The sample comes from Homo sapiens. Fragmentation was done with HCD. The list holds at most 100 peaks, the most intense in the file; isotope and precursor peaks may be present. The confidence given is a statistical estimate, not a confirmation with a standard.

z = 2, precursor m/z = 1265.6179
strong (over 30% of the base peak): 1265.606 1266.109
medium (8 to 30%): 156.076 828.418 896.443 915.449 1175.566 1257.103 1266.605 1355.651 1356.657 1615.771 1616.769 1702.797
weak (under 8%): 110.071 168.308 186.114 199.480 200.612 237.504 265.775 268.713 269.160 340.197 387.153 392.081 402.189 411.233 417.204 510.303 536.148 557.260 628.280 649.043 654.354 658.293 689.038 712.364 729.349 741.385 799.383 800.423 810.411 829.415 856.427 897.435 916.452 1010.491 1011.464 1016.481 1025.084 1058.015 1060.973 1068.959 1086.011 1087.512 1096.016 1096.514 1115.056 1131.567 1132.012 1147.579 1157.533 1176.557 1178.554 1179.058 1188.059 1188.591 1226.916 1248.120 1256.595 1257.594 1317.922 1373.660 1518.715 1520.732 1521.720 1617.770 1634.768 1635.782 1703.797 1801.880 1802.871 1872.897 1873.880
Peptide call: SSKGGPGSAVSPYPTFNPSSDVAALH
Match confidence: almost certain, 99%
Other contenders: none in contention
Mods: none; Intensity explained: 85%; Backbone bonds with an ion: 18 of 25; Source protein: Annexin A1 (ANXA1, P04083); Location: 27-52; Neutral mass: 2529.221 Da
Ions assigned:
| m/z | ion |
|---|---|
| 110.071 | immonium H |
| 156.076 | y1 |
| 269.160 | y2 |
| 340.197 | y3 |
| 387.153 | internal PSSD |
| 411.233 | y4 |
| 417.204 | b5 |
| 510.303 | y5 |
| 712.364 | y7 |
| 729.349 | b9 |
| 799.383 | y8 |
| 800.423 | a10 |
| 810.411 | b10-H2O |
| 828.418 | b10 |
| 829.415 | b10 isotope |
| 896.443 | y9 |
| 897.435 | b11-H2O |
| 915.449 | b11 |
| 916.452 | b11 isotope |
| 1010.491 | y10 |
| 1086.011 | y22++ |
| 1087.512 | b23-NH3++ |
| 1096.016 | b23++ |
| 1096.514 | b23++ isotope |
| 1175.566 | b13 |
| 1256.595 | precursor-H2O++ |
| 1257.103 | precursor-NH3++ |
| 1257.594 | precursor-NH3++ isotope |
| 1265.606 | precursor++ |
| 1266.109 | precursor++ isotope |
| 1266.605 | precursor++ 2nd isotope |
| 1355.651 | y13 |
| 1356.657 | y13 isotope |
| 1373.660 | b15 |
| 1518.715 | y14 |
| 1520.732 | b16 |
| 1615.771 | y15 |
| 1616.769 | y15 isotope |
| 1617.770 | y15 2nd isotope |
| 1634.768 | b17 |
| 1635.782 | b17 isotope |
| 1702.797 | y16 |
| 1703.797 | y16 isotope |
| 1801.880 | y17 |
| 1802.871 | y17 isotope |
| 1872.897 | y18 |